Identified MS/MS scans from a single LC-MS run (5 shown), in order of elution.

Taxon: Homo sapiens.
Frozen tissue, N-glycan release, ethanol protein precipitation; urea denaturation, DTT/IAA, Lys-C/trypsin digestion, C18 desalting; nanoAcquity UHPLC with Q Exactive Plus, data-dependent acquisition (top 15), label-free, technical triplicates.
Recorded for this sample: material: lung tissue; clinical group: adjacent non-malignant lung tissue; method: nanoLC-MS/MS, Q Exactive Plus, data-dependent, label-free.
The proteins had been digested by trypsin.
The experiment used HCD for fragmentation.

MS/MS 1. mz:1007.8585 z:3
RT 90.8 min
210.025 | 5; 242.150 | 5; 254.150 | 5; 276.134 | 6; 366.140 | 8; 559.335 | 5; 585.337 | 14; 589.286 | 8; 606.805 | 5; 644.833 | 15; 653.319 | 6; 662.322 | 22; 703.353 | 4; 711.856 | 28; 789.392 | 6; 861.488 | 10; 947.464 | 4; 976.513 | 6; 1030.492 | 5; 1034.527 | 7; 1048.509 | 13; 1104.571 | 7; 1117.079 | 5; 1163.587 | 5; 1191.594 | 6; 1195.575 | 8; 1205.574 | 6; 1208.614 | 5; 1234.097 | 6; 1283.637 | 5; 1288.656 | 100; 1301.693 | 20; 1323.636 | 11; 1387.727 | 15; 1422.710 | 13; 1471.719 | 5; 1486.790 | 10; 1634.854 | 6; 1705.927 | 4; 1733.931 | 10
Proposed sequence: RAFAIDDTGTFQVIVVPSGADYIPALER [99%]
PTMs: none | Monoisotopic mass: 3020.5607 Da | Bond coverage: 15 of 27 | Measured neutral mass: 3020.554 Da
Fragment matches: 585.337 (y5+), 861.488 (y7+), 976.513 (y8+), 1104.571 (y10+), 1191.594 (y11+), 1288.656 (y12+), 644.833 (y12++), 1387.727 (y13+), 1486.790 (y14+), 559.335 (b5+), 789.392 (b7+), 947.464 (b9+), 1048.509 (b10+), 1195.575 (b11+), 1323.636 (b12+), 662.322 (b12++), 1422.710 (b13+), 711.856 (b13++), 1634.854 (b15+), 1733.931 (b16+), 1030.492 (b10-H2O+), 589.286 (b11-H2O++), 653.319 (b12-H2O++), 1705.927 (a16+), 276.134 (int FQ)

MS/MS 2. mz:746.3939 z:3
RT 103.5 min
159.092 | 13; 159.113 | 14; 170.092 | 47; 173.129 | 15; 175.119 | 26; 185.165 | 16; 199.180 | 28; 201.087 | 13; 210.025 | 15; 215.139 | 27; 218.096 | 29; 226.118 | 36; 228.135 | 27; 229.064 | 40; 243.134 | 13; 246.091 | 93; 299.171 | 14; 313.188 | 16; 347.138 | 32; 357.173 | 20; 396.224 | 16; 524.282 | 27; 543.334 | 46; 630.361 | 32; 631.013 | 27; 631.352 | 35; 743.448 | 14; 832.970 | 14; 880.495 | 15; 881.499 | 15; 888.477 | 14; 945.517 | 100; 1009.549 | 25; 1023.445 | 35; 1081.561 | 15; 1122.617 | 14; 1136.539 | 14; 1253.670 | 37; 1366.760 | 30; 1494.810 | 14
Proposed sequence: NMTPQGLQIMIEHLSPWIK picked at isotope +1 [90%]
PTMs: none | Monoisotopic mass: 2235.1544 Da | Bond coverage: 12 of 18 | Measured neutral mass: 2236.160 Da (M+1 peak)
Fragment matches: 543.334 (y4+), 630.361 (y5+), 743.448 (y6+), 880.495 (y7+), 1009.549 (y8+), 1122.617 (y9+), 1253.670 (y10+), 1366.760 (y11+), 1494.810 (y12+), 832.970 (y14++), 945.517 (y16++), 246.091 (b2+), 347.138 (b3+), 888.477 (y15-NH3++), 229.064 (b2-NH3+), 218.096 (a2+), 215.139 (int IE-CO), 226.118 (int PQ), 243.134 (int IE), 299.171 (int QGL), 396.224 (int PQGL), 524.282 (int PQGLQ), 159.092 (imm(W)), 881.499 (y7+ M+1)

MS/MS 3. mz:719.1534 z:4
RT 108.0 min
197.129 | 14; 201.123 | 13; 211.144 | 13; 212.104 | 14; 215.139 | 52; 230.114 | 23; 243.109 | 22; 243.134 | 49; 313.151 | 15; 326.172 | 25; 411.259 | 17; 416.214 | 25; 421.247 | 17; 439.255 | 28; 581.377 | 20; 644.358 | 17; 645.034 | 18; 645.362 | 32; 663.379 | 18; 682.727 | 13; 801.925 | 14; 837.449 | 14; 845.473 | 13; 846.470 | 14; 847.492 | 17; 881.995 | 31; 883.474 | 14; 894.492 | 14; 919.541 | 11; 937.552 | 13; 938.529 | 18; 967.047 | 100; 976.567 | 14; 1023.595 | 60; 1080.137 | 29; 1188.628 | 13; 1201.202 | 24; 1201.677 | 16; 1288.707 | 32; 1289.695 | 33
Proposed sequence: IETQNQLLGIADRLEAGLEQVHLALK picked at isotope +1 [90%]
PTMs: none | Monoisotopic mass: 2871.5818 Da | Bond coverage: 10 of 25 | Measured neutral mass: 2872.584 Da (M+1 peak)
Fragment matches: 581.377 (y5+), 937.552 (y8+), 846.470 (y15++), 881.995 (y16++), 938.529 (y17++), 967.047 (y18++), 645.034 (y18+++), 1023.595 (y19++), 682.727 (y19+++), 1080.137 (y20++), 243.134 (b2+), 883.474 (b16++), 919.541 (y8-H2O+), 645.362 (y12-H2O++), 326.172 (b3-H2O+), 215.139 (a2+), 212.104 (int TQ-H2O), 230.114 (int TQ), 243.109 (int QN)

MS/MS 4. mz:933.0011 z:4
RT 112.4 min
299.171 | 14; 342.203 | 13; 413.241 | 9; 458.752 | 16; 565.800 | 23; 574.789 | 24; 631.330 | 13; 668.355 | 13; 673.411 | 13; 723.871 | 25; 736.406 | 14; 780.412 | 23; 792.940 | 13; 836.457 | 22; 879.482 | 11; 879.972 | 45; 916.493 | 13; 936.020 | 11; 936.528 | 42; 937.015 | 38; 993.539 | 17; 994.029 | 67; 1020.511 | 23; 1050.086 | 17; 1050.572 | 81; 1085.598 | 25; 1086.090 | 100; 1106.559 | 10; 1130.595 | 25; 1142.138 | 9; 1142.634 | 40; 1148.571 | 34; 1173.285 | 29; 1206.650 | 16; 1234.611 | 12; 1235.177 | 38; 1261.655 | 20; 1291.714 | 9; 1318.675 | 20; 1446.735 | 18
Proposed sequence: LVEAAEAHAQQLGQLALNLSSIILDVN[Deamidated]QDRLTQR [95%]
PTMs: deamidation on N27 | Monoisotopic mass: 3727.9857 Da | Bond coverage: 16 of 33 | Measured neutral mass: 3727.975 Da
Fragment matches: 673.411 (y5+), 916.493 (y7+), 458.752 (y7++), 1130.595 (y9+), 565.800 (y9++), 792.940 (y13++), 836.457 (y14++), 879.972 (y15++), 993.539 (y17++), 1050.086 (y18++), 1085.598 (y19++), 1142.138 (y20++), 342.203 (b3+), 413.241 (b4+), 1020.511 (b10+), 1148.571 (b11+), 574.789 (b11++), 1261.655 (b12+), 631.330 (b12++), 1318.675 (b13+), 1446.735 (b14+), 723.871 (b14++), 780.412 (b15++), 299.171 (int QLG)

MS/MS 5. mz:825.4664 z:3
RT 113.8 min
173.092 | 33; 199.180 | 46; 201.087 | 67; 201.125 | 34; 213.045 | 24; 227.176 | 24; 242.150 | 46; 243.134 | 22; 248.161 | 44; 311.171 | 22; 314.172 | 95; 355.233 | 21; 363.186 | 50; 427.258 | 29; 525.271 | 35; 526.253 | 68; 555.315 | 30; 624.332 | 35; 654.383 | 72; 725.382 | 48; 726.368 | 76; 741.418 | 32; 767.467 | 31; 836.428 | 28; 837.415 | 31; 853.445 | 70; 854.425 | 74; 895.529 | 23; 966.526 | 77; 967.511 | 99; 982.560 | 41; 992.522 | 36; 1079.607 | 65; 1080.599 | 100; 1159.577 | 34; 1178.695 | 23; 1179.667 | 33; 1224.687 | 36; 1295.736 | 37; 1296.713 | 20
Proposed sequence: AELLQVLQSLEAVLIQTVYN[Deamidated]TK [98%]
PTMs: deamidation on N20 | Monoisotopic mass: 2473.3680 Da | Bond coverage: 17 of 21 | Measured neutral mass: 2473.377 Da
Fragment matches: 248.161 (y2+), 363.186 (y3+), 526.253 (y4+), 726.368 (y6+), 854.425 (y7+), 967.511 (y8+), 1080.599 (y9+), 1179.667 (y10+), 201.087 (b2+), 314.172 (b3+), 427.258 (b4+), 555.315 (b5+), 654.383 (b6+), 767.467 (b7+), 895.529 (b8+), 982.560 (b9+), 1224.687 (b11+), 1295.736 (b12+), 173.092 (a2+), 199.180 (int LL-CO), 201.125 (int SL), 227.176 (int LL), 242.150 (int LQ), 243.134 (int EL), 355.233 (int LLQ)